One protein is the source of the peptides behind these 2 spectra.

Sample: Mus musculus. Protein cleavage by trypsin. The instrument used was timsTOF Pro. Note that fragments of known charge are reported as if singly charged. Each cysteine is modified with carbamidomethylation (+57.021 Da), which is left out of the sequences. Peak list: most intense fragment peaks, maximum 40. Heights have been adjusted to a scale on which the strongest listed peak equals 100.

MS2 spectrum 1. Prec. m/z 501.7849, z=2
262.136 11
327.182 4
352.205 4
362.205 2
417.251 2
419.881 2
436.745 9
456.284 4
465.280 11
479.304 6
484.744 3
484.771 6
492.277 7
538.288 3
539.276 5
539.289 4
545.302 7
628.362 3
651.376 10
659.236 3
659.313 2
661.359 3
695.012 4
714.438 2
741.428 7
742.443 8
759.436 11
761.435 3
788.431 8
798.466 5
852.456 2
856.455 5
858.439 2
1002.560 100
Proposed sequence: K(hib)HIYIDK
Match probability: 0.90
Peaks accounted for: p 1002.56 | b3 465.28 | y2 262.14 | y5 651.38 | y6 788.43 | b5 741.43 | b6 856.46 | y4 538.29

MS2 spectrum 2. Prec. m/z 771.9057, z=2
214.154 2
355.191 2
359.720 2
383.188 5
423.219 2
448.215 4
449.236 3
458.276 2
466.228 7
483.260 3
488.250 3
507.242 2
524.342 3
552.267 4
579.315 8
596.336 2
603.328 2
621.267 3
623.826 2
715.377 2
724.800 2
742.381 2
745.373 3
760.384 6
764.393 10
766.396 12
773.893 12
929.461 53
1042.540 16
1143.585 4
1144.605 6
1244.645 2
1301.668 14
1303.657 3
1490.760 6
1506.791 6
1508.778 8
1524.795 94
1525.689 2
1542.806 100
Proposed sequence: QLGTTIYK(hib)EFEK
Match probability: 0.90
Peaks accounted for: p 1542.81 | y6 929.46 | y7 1042.54 | y10 1301.67 | y5 766.40 | b7-17 760.38 | b4-17 383.19 | y4 552.27 | y8 1143.59 | b5-18 483.26 | a2 214.15 | b6-18 596.34 | y3 423.22 | int(YK(hib)E) 507.24 | y9 1244.65

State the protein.
Succinate--CoA ligase [ADP/GDP-forming] subunit alpha, mitochondrial (Suclg1, Q9WUM5).

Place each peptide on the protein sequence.
KHIYIDK (48-54), QLGTTIYKEFEK (331-342).

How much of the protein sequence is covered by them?
The peptides cover 19 of the 346 residues, i.e. 5%.